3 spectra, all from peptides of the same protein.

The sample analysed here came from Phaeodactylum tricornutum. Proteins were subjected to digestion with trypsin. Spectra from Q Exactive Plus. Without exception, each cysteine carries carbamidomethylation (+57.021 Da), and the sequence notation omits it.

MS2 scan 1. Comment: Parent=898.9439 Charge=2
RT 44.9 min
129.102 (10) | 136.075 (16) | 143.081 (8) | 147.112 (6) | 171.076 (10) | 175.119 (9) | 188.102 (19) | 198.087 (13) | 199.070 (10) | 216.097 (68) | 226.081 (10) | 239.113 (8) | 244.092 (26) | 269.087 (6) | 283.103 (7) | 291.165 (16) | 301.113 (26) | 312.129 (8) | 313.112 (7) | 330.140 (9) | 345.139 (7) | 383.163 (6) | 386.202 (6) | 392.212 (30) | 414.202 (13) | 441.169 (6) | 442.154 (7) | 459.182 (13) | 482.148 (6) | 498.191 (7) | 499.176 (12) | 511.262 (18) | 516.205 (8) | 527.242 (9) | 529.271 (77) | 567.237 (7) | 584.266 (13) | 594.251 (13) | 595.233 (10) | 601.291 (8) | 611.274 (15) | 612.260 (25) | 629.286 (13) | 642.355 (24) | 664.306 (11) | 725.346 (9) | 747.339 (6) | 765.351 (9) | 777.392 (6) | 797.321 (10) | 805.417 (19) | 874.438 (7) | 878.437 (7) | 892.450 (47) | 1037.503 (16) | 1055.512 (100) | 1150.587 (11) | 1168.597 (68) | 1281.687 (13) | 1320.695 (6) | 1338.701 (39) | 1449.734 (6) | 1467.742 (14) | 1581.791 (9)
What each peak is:
1055.512: y9
529.271: y5
216.097: b2
1168.597: y10
892.450: y8
1338.701: y12
392.212: y4
301.113: internal-NEG
244.092: internal-NE
612.260: b6-NH3
642.355: y6
805.417: y7
188.102: a2
511.262: y5-H2O
1037.503: y9-H2O
291.165: y3
136.075: imm(Y)
611.274: b6-H2O
1467.742: y13
629.286: b6
1281.687: y11
459.182: b4
198.087: b2-H2O
499.176: b5-NH3
1150.587: y10-H2O
129.102: y1-H2O
226.081: internal-NE-H2O
199.070: b2-NH3
330.140: b3
1581.791: y14
725.346: b7-NH3
601.291: a6
516.205: b5
312.129: b3-H2O
239.113: internal-HT
442.154: b4-NH3
283.103: internal-NEG-H2O
313.112: b3-NH3
874.438: y8-H2O
498.191: b5-H2O
345.139: internal-TNE
1449.734: y13-H2O
1320.695: y12-H2O
147.112: y1
441.169: b4-H2O
383.163: internal-HTGS
Ranking: {"NTNEGLIYSYIHTGSK": "very strong, 99%"}

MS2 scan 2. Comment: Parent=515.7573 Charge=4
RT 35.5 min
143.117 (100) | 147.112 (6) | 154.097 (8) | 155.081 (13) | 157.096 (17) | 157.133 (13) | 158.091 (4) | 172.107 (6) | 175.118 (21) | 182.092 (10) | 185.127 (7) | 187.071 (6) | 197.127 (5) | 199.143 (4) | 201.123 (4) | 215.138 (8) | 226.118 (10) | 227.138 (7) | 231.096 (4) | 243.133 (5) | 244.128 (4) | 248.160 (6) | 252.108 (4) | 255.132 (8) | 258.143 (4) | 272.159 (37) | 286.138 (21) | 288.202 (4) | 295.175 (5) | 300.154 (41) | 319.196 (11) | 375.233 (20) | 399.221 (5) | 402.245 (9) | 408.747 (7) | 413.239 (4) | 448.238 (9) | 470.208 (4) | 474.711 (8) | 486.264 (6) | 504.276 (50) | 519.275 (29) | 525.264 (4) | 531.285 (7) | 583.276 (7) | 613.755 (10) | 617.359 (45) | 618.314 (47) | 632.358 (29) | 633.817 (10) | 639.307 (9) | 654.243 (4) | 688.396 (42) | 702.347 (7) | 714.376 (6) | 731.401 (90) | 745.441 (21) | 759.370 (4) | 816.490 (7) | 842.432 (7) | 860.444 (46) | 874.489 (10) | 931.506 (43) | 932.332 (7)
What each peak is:
504.276: y4
617.359: y5
688.396: y6
175.118: y1
375.233: y3
182.092: b2-H2O
613.755: b11-H2O 2+
633.817: y11 2+
639.307: b6-H2O
474.711: b9-H2O 2+
816.490: y7
583.276: y15 3+
408.747: y7 2+
702.347: y12 2+
486.264: y4-H2O
172.107: a2
295.175: b3-H2O
244.128: y4-NH3 2+
759.370: y13 2+
525.264: b5-H2O
158.091: y1-NH3
288.202: y2
Ranking: {"QALTENHGDYDKAIESLR": "very strong, 99%"}
Likely interfering peptide: VGELLAEATK (2+, m/z 515.79): y1 147.112, b2 157.096, y2 248.160, b3 286.138, y3 319.196, b4 399.221, y4 448.238, y5 519.275, y6 632.358, y7 745.441, y8 874.489, y9 931.506

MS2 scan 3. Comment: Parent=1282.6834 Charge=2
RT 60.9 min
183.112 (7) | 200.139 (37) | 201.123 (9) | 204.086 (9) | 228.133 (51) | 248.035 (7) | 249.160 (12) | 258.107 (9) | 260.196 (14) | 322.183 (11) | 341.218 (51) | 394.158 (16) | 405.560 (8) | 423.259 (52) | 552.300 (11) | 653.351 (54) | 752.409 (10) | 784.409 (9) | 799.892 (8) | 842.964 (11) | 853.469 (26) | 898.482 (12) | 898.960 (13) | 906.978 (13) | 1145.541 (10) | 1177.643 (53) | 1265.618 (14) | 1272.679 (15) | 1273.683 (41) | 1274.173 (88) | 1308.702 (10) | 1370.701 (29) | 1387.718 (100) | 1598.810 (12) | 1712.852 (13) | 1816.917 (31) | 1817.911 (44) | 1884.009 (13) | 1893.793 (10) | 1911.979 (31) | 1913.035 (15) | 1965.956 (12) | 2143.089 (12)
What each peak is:
1387.718: b11
1274.173: p-NH3 2+
653.351: y5
1177.643: y10
423.259: y3
228.133: b2
341.218: b3
1273.683: p-H2O 2+
200.139: a2
1370.701: b11-NH3
853.469: y7
394.158: internal-TEY
1272.679: b10
260.196: y2
906.978: b15 2+
1598.810: b13
552.300: y4
752.409: y6
258.107: internal-EQ
201.123: internal-TV
183.112: internal-TV-H2O
Ranking: {"QVLLEQEYIRDPNITVTEYIK": "very strong, 99%"}

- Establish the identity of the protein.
  Elongation factor Ts, chloroplastic (tsf, Q9TK50).

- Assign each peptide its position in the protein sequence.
  QALTENHGDYDKAIESLR (26-43), NTNEGLIYSYIHTGSK (57-72), QVLLEQEYIRDPNITVTEYIK (158-178).

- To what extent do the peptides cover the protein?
  Covered residues: 55/202 (27%).